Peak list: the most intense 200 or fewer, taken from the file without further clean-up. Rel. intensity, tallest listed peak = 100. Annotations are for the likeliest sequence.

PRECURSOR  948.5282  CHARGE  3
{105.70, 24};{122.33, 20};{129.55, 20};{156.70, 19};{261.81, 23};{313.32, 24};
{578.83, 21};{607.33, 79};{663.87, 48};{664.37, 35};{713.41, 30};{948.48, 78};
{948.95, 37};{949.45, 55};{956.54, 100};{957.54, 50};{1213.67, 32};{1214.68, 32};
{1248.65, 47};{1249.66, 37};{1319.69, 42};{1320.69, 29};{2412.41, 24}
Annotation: y9 = 956.54, y11 +YE = 1248.65, y12 +A = 1319.69, b12²⁺ = 578.83, b13 +G = 1213.67, b13²⁺ = 607.33, b14²⁺ +L = 663.87, b15²⁺ +V = 713.41, b14²⁺ M+1 = 664.37, b13 M+1 = 1214.68, y11 M+1 = 1249.66, y12 M+1 = 1320.69
Likeliest peptide: RSLAGLSSAELAGLVVAYEPVWAIGTGR (confidence 90%)
Modifications: none
Error: +10.1 ppm
Explained intensity: 59%
Residues the ladder does not order: R1-A12, Y18-E19, P20-R28

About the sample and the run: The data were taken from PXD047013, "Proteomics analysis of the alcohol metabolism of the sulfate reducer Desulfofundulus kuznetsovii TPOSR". The sample comes from Desulfofundulus sp. TPOSR. Recorded for this sample: strain: TPOSR (DSM 110707); genome: GCF_011393055.1; material: cells; treatment: lactate (20 mM) as electron donor; time: mid-exponential phase. Enzyme used for proteolysis: trypsin. Instrument: Orbitrap Exploris 480 (fragmentation by HCD).